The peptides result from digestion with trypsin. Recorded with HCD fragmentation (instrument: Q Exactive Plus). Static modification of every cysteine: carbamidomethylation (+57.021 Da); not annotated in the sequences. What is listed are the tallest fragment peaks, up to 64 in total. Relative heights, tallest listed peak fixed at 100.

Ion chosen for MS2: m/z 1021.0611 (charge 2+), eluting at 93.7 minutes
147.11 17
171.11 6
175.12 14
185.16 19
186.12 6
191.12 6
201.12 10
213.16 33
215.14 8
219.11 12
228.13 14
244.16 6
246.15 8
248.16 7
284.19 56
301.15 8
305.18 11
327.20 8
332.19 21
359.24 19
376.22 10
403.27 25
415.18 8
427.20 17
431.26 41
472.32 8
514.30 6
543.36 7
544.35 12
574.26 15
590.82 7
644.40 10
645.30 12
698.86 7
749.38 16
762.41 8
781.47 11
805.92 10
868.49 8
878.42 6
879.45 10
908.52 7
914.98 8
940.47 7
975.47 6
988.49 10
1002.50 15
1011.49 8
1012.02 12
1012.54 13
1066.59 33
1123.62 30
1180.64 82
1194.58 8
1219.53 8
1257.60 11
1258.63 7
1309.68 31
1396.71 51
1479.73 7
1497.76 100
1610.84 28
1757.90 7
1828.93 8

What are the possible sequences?
VIAFITSEGGPTSHTAILAR
How sure: 0.99

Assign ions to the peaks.
* 175.12 = y1+
* 246.15 = y2+
* 359.24 = y3+
* 472.32 = y4+
* 543.36 = y5+
* 644.40 = y6+
* 781.47 = y7+
* 868.49 = y8+
* 1066.59 = y10+
* 1123.62 = y11+
* 1180.64 = y12+
* 590.82 = y12++
* 1309.68 = y13+
* 1396.71 = y14+
* 698.86 = y14++
* 1497.76 = y15+
* 749.38 = y15++
* 1610.84 = y16+
* 805.92 = y16++
* 1757.90 = y17+
* 879.45 = y17++
* 1828.93 = y18+
* 914.98 = y18++
* 213.16 = b2+
* 284.19 = b3+
* 431.26 = b4+
* 544.35 = b5+
* 185.16 = a2+
* 403.27 = a4+
* 1012.54 = parent-NH3++
* 191.12 = internal AF-CO
* 215.14 = internal IT
* 219.11 = internal AF
* 332.19 = internal IAF

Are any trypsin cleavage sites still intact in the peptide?
None present.

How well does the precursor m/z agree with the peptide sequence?
Calculated m/z: 1021.0575; error: +3.6 ppm.

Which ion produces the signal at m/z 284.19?
m/z 284.19 is due to b3+, that is, the first 3 residues (VIA), charge 1+.

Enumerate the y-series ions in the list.
y1, y2, y3, y4, y5, y6, y7, y8, y10, y11, y12, y13, y14, y15, y16, y17 and y18.